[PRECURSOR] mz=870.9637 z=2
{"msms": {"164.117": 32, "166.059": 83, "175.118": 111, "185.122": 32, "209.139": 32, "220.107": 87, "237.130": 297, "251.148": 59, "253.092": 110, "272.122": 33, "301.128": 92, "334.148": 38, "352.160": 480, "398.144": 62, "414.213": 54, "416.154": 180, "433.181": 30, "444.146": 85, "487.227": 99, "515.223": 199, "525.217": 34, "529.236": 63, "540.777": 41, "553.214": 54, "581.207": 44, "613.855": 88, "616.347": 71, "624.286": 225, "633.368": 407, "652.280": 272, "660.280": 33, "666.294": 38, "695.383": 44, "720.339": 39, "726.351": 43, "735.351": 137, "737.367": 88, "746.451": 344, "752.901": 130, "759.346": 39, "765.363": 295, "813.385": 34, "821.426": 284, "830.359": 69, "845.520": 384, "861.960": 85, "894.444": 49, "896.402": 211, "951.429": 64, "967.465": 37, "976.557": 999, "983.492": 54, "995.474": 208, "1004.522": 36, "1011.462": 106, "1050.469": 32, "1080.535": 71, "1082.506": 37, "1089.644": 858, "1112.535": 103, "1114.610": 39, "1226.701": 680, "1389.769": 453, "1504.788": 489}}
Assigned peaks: 175.118 -> y1 +R, 633.368 -> y5, 746.451 -> y6 +L, 845.520 -> y7 +V, 976.557 -> y8 +M, 1089.644 -> y9 +L, 1226.701 -> y10 +H, 613.855 -> y10++, 1389.769 -> y11 +Y, 695.383 -> y11++, 1504.788 -> y12 +D, 752.901 -> y12++, 821.426 -> y13++ +H, 237.130 -> b2 +VH, 352.160 -> b3 +D, 515.223 -> b4 +Y, 652.280 -> b5 +H, 765.363 -> b6 +L, 896.402 -> b7 +M, 995.474 -> b8 +V, 616.347 -> y5-NH3, 334.148 -> b3-H2O, 209.139 -> a2, 487.227 -> a4, 624.286 -> a5, 737.367 -> a6, 861.960 -> parent-H2O++, 251.148 -> int(HL), 253.092 -> int(HD), 301.128 -> int(YH), 414.213 -> int(YHL), 416.154 -> int(HDY), 529.236 -> int(DYHL), 553.214 -> int(HDYH)
What it could be:
* VHDYHLMVLPTFLR (high)
Formula: C82H125N21O19S
Precursor mass error: -3.0 ppm
Intensity explained: 84%
Backbone bonds with an ion: 10 of 13
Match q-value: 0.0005
Taxon: Arabidopsis thaliana
Residues whose order the peaks leave open: P10-L13

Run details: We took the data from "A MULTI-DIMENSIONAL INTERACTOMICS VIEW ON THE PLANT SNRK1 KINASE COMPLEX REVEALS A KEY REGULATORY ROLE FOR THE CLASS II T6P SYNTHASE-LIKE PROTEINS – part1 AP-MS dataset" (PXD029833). The sample analysed here came from Arabidopsis thaliana. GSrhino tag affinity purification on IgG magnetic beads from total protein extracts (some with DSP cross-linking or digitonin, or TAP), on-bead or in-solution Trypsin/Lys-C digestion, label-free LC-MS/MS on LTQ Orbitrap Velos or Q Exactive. Proteolytic enzyme: trypsin.